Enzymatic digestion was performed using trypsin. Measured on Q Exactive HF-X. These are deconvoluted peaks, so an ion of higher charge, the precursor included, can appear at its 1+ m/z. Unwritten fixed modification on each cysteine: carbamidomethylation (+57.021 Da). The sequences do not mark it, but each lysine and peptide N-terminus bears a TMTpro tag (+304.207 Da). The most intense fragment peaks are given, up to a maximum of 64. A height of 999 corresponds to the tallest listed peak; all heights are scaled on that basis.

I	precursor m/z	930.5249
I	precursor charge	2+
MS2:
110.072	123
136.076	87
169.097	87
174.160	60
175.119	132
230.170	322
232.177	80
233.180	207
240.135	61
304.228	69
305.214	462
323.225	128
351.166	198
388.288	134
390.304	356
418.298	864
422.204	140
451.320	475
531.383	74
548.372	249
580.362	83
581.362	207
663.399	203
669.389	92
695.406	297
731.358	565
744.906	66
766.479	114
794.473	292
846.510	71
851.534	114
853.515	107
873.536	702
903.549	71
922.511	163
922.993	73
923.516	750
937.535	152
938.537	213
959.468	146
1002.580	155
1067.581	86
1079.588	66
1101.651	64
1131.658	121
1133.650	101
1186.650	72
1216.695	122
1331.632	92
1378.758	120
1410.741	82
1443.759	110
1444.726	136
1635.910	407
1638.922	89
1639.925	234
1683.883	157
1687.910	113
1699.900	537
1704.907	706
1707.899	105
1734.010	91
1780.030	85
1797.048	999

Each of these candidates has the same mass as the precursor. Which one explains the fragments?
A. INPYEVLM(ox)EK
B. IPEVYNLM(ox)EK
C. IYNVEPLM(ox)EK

Answer: C
b and y ions that find a matching peak: 4 for A, 4 for B and 9 for C.

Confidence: 99%
What each peak is:
136.076 → immonium Y
305.214 → whole tag
390.304 → a1
418.298 → b1
451.320 → y1
580.362 → y2
581.362 → b2
663.399 → y3-CH4SO
695.406 → b3
766.479 → a4
794.473 → b4
873.536 → y5-CH4SO
923.516 → b5
937.535 → y5
1002.580 → y6-CH4SO
1101.651 → y7-CH4SO
1133.650 → b7
1216.695 → b8-CH4SO
1378.758 → y9-CH4SO